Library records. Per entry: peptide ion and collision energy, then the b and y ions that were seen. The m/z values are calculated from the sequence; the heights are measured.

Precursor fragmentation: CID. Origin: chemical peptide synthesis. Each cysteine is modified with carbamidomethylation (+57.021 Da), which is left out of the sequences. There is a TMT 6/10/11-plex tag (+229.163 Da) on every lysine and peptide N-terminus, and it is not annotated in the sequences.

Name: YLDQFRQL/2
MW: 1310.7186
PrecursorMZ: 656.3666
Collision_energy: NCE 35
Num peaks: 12
393.234 10 b1
416.262 3 y3
506.318 9 b2
526.790 26 b6^2
563.330 3 y4
590.819 20 b7^2
621.345 100 b3
691.389 72 y5
749.403 14 b4
806.416 7 y6
896.472 10 b5
919.500 10 y7

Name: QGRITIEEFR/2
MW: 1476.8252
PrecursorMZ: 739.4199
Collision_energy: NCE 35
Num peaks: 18
322.187 82 y2
358.229 5 b1
451.230 26 y3
514.309 5 b7^2
560.809 4 y9^2
571.351 7 b3
578.830 15 b8^2
580.273 4 y4
652.364 24 b9^2
684.435 2 b4
693.357 5 y5
794.404 4 y6
898.567 3 b6
907.488 8 y7
1027.610 39 b7
1120.611 2 y9
1156.652 100 b8
1303.721 18 b9

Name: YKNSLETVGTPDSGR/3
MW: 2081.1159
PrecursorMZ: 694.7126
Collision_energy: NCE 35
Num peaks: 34
319.172 57 y3
375.749 5 b2^2
393.234 2 b1
432.771 7 b3^2
434.199 2 y4
476.287 18 b4^2
509.744 2 y10^2
531.252 14 y5
532.829 23 b5^2
597.350 43 b6^2
609.802 1 y12^2
632.300 7 y6
647.874 49 b7^2
666.823 4 y13^2
697.408 8 b8^2
725.919 19 b9^2
750.491 1 b2
776.443 26 b10^2
788.390 13 y8
845.452 7 y14^2
864.534 3 b3
882.483 100 b12^2
889.437 20 y9
925.999 2 b13^2
951.566 1 b4
954.509 10 b14^2
1018.480 11 y10
1064.651 2 b5
1131.564 3 y11
1193.693 3 b6
1218.596 2 y12
1294.741 2 b7
1332.639 1 y13
1393.809 2 b8

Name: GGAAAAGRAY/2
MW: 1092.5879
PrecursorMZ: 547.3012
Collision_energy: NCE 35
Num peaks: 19
182.081 5 y1
253.118 5 y2
287.192 4 b1
344.213 4 b2
404.209 1 y9^2
409.219 1 y3
415.250 10 b3
421.246 92 b8^2
456.764 16 b9^2
466.241 100 y4
486.287 22 b4
537.278 9 y5
557.324 31 b5
608.315 7 y6
628.362 27 b6
679.352 9 y7
685.383 14 b7
750.389 4 y8
807.411 8 y9

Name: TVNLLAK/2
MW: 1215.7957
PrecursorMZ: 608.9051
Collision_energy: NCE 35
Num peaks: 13
331.218 50 b1
376.276 63 y1
430.286 44 b2
443.800 3 y6^2
447.313 100 y2
544.329 65 b3
560.397 95 y3
657.413 75 b4
673.481 42 y4
770.497 93 b5
787.524 92 y5
841.534 50 b6
886.592 61 y6

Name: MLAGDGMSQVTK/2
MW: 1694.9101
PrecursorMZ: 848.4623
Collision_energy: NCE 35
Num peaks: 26
361.211 21 b1
376.276 18 y1
461.765 2 y6^2
474.295 23 b2
477.323 20 y2
490.276 1 y7^2
545.332 19 b3
576.392 13 y3
602.353 6 b4
611.819 2 y10^2
668.361 2 y11^2
704.450 6 y4
717.380 100 b5
774.402 17 b6
791.482 22 y5
905.442 9 b7
922.523 4 y6
979.544 90 y7
992.474 8 b8
1094.571 7 y8
1120.533 8 b9
1151.593 28 y9
1219.601 13 b10
1222.630 28 y10
1320.649 9 b11
1335.714 15 y11

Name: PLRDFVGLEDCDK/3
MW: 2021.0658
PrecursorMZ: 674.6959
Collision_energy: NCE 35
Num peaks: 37
298.708 4 b3^2
326.170 3 y3^2
356.221 35 b4^2
376.276 64 y1
383.684 1 y4^2
429.755 8 b5^2
440.307 4 b2
448.205 3 y5^2
479.290 10 b6^2
491.303 19 y2
504.747 4 y6^2
507.800 23 b7^2
533.258 1 y7^2
564.342 26 b8^2
582.792 1 y8^2
596.408 6 b3
628.864 70 b9^2
651.333 67 y3
656.326 22 y9^2
686.377 100 b10^2
711.435 9 b4
713.840 2 y10^2
766.360 55 y4
791.890 2 y11^2
823.906 77 b12^2
848.432 3 y12^2
858.503 3 b5
895.403 18 y5
957.572 9 b6
1008.487 3 y6
1014.593 7 b7
1065.508 10 y7
1127.677 6 b8
1164.577 1 y8
1256.720 2 b9
1311.645 8 y9
1371.747 4 b10

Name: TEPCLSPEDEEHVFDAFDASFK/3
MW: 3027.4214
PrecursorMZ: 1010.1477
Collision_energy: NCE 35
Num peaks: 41
331.218 1 b1
376.276 9 y1
460.260 14 b2
472.258 2 y6^2
523.344 11 y2
610.376 16 y3
681.413 40 y4
717.344 4 b4
756.888 11 y11^2
796.440 29 y5
821.409 3 y12^2
827.367 100 b12^2
830.428 14 b5
876.901 66 b13^2
885.930 7 y13^2
917.460 29 b6
943.509 33 y6
950.435 28 b14^2
1014.513 12 b7
1043.467 27 b16^2
1056.492 5 y16^2
1100.008 3 y17^2
1117.001 14 b17^2
1129.573 27 y8
1143.555 8 b8
1156.550 1 y18^2
1174.515 40 b18^2
1210.033 14 b19^2
1236.565 2 y19^2
1253.550 7 b20^2
1258.582 21 b9
1276.641 70 y9
1285.091 20 y20^2
1327.084 4 b21^2
1349.613 2 y21^2
1375.710 17 y10
1387.625 11 b10
1512.768 3 y11
1516.667 30 b11
1653.726 1 b12
1752.795 1 b13

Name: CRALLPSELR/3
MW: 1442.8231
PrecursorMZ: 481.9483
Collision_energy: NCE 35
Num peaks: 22
175.119 5 y1
273.655 3 b2^2
288.203 37 y2
301.169 4 y5^2
309.173 2 b3^2
365.715 3 b4^2
390.201 1 b1
414.253 25 y7^2
417.246 3 y3
422.257 8 b5^2
449.771 2 y8^2
470.784 7 b6^2
504.278 3 y4
514.300 6 b7^2
527.822 1 y9^2
578.821 100 b8^2
601.330 14 y5
635.363 12 b9^2
714.414 3 y6
730.423 1 b4
827.499 1 y7
843.507 2 b5

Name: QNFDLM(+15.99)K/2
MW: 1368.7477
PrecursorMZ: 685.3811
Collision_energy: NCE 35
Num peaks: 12
358.229 15 b1
376.276 14 y1
472.272 8 b2
523.311 5 y2
619.340 10 b3
636.395 52 y3
734.367 100 b4
751.422 7 y4
847.451 10 b5
898.491 4 y5
994.487 5 b6
1012.534 15 y6

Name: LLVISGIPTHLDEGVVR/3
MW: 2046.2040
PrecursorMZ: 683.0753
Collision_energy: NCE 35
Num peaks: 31
274.187 2 y2
343.254 7 b1
373.256 2 y3
430.277 14 y4
456.338 9 b2
462.749 37 y8^2
513.272 9 y9^2
555.407 29 b3
559.320 32 y5
618.341 11 y11^2
630.898 21 b10^2
646.852 5 y12^2
668.491 20 b4
674.347 41 y6
687.440 4 b11^2
744.953 21 b12^2
746.910 2 y14^2
755.523 7 b5
787.431 32 y7
796.444 4 y15^2
809.474 7 b13^2
812.544 80 b6
837.985 7 b14^2
852.986 5 y16^2
887.519 9 b15^2
924.490 21 y8
925.628 100 b7
937.053 7 b16^2
1025.537 12 y9
1122.590 59 y10
1123.729 37 b9

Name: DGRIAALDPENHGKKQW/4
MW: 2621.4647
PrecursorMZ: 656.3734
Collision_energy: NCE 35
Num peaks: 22
279.664 2 b3^2
345.197 5 b1
371.724 1 b5^2
407.243 2 b6^2
463.785 2 b7^2
521.298 100 b8^2
524.339 3 y4^2
527.968 8 y9^3
552.850 5 y5^2
621.380 3 y6^2
634.346 5 b10^2
645.027 1 b14^3
678.401 9 y7^2
690.414 2 y3
691.367 3 b11^2
759.897 14 b12^2
764.113 1 b15^3
791.449 94 y9^2
848.962 2 y10^2
905.504 3 y11^2
1033.083 1 y14^2
1041.589 7 b8

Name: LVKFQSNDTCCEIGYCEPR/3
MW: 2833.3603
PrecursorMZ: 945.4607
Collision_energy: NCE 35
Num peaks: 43
272.172 7 y2
343.254 7 b1
400.294 5 b3^2
401.214 2 y3
442.323 7 b2
473.828 7 b4^2
537.857 16 b5^2
561.245 9 y4
581.373 5 b6^2
638.395 14 b7^2
695.908 100 b8^2
724.308 14 y5
746.432 7 b9^2
780.300 2 y12^2
781.330 45 y6
799.581 9 b3
826.448 16 b10^2
837.321 5 y13^2
880.837 57 y14^2
894.414 30 y7
906.463 11 b11^2
970.984 55 b12^2
1018.401 7 y16^2
1023.456 9 y8
1027.526 32 b13^2
1056.037 25 b14^2
1074.708 7 b5
1137.569 11 b15^2
1161.740 2 b6
1183.487 11 y9
1197.030 7 y17^2
1217.584 11 b16^2
1246.564 16 y18^2
1275.782 2 b7
1282.105 32 b17^2
1330.632 14 b18^2
1343.518 11 y10
1390.809 5 b8
1444.565 27 y11
1491.857 2 b9
1559.592 2 y12
1673.635 2 y13
1760.667 2 y14